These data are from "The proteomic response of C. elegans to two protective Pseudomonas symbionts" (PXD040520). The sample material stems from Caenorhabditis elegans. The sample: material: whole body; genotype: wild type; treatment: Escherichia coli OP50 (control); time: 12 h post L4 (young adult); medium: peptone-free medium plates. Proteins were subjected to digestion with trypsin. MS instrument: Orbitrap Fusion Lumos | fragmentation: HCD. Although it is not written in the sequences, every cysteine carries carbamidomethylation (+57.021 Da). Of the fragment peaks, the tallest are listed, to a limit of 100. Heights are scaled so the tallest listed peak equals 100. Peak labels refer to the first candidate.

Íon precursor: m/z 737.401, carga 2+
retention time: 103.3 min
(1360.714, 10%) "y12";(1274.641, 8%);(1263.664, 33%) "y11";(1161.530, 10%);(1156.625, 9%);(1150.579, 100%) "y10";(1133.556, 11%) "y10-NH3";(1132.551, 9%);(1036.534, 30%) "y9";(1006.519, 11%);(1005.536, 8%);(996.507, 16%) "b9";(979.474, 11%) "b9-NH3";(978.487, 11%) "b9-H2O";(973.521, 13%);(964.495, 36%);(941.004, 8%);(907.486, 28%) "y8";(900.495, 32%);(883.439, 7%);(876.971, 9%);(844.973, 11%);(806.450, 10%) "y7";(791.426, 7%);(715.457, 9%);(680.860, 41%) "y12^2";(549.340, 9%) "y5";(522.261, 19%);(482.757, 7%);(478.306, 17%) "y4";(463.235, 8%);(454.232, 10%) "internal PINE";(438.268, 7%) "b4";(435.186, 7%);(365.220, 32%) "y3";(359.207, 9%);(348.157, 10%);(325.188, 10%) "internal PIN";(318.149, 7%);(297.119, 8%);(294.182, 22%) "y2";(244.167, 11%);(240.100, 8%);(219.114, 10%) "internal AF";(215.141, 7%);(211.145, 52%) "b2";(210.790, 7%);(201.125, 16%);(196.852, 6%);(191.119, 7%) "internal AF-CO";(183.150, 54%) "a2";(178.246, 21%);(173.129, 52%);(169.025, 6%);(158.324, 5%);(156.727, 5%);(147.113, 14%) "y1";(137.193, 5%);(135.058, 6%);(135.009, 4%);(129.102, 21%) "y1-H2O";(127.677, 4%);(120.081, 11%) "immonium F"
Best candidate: LPINETQEAIAFK (0.99)
Modifications: none
Elemental formula: C67H108N16O21
Calculated mass: 1472.7875 Da
Backbone bonds with an ion: 11 of 12
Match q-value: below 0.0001
Source protein: Mitochondrial import inner membrane translocase subunit TIM50 (scpl-4, Q22647)
Position in protein: 65-77
Protein's organism: Caenorhabditis elegans
Precursor neutral mass: 1472.787 Da
Residues the ladder does not order: Q7-E8